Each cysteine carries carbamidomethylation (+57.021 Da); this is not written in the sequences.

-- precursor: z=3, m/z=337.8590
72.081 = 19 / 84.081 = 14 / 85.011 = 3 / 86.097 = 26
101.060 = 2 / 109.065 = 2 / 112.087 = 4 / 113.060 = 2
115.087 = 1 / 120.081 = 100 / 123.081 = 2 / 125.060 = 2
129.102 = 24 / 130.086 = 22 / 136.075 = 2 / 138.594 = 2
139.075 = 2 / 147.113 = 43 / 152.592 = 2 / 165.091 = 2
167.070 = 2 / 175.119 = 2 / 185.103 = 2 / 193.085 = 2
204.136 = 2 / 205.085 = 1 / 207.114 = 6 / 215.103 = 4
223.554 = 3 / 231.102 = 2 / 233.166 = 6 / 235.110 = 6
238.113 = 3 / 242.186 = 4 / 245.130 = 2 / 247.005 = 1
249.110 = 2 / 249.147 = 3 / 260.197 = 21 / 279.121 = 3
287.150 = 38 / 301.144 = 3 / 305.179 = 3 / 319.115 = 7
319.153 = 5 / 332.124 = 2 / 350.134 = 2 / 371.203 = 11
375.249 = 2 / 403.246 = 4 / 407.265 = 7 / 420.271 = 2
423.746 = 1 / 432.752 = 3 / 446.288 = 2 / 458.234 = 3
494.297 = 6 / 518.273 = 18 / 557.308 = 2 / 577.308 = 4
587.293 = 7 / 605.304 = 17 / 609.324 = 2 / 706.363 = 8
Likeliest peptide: FRVDSFIK
P(correct): 0.99
Next best: none
Modifications: none | Explained intensity: 80% | Cleavages seen: 7 of 7 | Organism: Saccharomyces cerevisiae | Residues whose order the peaks leave open: none
Interpreted peaks: 72.081 -> immonium V | 84.081 -> immonium K-NH3 | 86.097 -> immonium L/I | 112.087 -> immonium R-NH3 | 120.081 -> immonium F | 129.102 -> y1-H2O | 130.086 -> y1-NH3 | 147.113 -> y1 | 152.592 -> b2^2+ | 204.136 -> y3^2+ | 215.103 -> int VD | 242.186 -> y2-H2O | 260.197 -> y2 | 287.150 -> b2-NH3 | 332.124 -> int DSF-H2O | 350.134 -> int DSF | 371.203 -> int RVD | 375.249 -> a3 | 403.246 -> b3 | 407.265 -> y3 | 423.746 -> y7-H2O^2+ | 432.752 -> y7^2+ | 458.234 -> int RVDS | 494.297 -> y4 | 518.273 -> b4 | 577.308 -> a5 | 587.293 -> b5-H2O | 605.304 -> b5 | 609.324 -> y5

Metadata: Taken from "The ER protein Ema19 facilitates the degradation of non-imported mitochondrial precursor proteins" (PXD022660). The study's record names Chlamydomonas reinhardtii and Saccharomyces cerevisiae. The digestion used trypsin. MS used: Q Exactive HF. Where isotope peaks gave a fragment's charge, it was converted to its singly charged m/z.